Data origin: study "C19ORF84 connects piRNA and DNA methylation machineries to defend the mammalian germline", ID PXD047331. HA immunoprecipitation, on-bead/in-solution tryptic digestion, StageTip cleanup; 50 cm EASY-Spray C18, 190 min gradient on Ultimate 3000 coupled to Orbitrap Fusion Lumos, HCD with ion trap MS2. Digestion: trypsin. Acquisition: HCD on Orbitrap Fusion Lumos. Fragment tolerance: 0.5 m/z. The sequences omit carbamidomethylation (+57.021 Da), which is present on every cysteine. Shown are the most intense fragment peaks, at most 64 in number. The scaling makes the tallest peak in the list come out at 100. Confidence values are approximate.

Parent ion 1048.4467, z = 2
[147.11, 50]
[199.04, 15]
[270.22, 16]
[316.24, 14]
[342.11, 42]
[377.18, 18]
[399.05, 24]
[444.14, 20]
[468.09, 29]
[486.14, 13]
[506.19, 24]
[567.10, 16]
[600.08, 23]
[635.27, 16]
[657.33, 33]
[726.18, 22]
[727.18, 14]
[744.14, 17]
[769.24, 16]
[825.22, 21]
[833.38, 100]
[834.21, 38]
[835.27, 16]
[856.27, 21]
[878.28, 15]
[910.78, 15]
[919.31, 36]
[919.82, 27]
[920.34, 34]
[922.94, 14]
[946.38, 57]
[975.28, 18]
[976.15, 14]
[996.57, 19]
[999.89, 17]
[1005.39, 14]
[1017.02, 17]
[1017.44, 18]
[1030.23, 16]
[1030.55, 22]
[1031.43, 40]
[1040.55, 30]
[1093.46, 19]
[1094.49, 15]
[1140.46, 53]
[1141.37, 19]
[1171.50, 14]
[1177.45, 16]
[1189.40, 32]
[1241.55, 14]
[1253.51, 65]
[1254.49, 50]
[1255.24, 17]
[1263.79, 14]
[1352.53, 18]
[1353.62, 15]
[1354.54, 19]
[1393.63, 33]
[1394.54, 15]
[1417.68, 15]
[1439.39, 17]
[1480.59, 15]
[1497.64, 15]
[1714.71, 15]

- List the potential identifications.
  (-17.03)-QFPEDGSVCM(+15.99)LPTEETEK [confident]

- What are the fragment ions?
  147.11,y1
377.18,y3
506.19,y4
635.27,y5
833.38,y7
946.38,y8
1093.46,y9
1253.51,y10
1352.53,y11
919.31,y16(2+)
600.08,b5
657.33,b6
744.14,b7
468.09,b4-NH3
726.18,b7-H2O
825.22,b8-H2O
834.21,y7 iso1
1094.49,y9 iso1
1254.49,y10 iso1
1353.62,y11 iso1

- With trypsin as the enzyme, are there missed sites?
  No site was missed.

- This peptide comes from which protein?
  Spondin-1 (Spon1, Q8VCC9), residues 530 to 547.

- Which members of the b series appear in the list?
  b5, b6 and b7.